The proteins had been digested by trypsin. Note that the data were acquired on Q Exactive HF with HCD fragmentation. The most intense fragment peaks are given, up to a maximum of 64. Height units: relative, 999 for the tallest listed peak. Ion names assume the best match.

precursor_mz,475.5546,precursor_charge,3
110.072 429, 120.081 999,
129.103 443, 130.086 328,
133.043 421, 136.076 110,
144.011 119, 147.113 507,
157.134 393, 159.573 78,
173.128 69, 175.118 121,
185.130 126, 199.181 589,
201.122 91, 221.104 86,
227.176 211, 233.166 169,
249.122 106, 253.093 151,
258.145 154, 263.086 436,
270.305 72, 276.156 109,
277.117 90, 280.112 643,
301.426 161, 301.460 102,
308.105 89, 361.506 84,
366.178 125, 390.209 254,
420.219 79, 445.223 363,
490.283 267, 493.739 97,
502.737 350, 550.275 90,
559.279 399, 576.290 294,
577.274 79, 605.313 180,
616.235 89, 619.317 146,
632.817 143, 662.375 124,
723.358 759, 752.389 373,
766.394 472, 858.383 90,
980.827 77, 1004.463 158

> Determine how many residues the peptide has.
It contains 11 residues.

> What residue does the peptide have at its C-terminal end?
K, that is, lysine.

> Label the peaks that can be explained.
y1 = 147.11; y2 = 276.16; y5 = 605.31; y6 = 752.39; y7²⁺ = 445.22; y8 = 1004.46; y8²⁺ = 502.74; y9²⁺ = 559.28; y10²⁺ = 632.82; b2 = 308.11; y1-H2O = 129.10; y1-NH3 = 130.09; y2-H2O = 258.15; y8-H2O²⁺ = 493.74; y9-H2O²⁺ = 550.28; a1 = 133.04; a2 = 280.11; internal-SL-CO = 173.13; internal-SL = 201.12; internal-FE-CO = 249.12; internal-DH = 253.09; internal-FE = 277.12; internal-LDH = 366.18; H immonium = 110.07; F immonium = 120.08

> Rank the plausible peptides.
C[+57.0215]FLDHFESLEK (high)

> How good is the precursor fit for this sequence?
With a calculated m/z of 475.5553, the error comes to -1.6 ppm.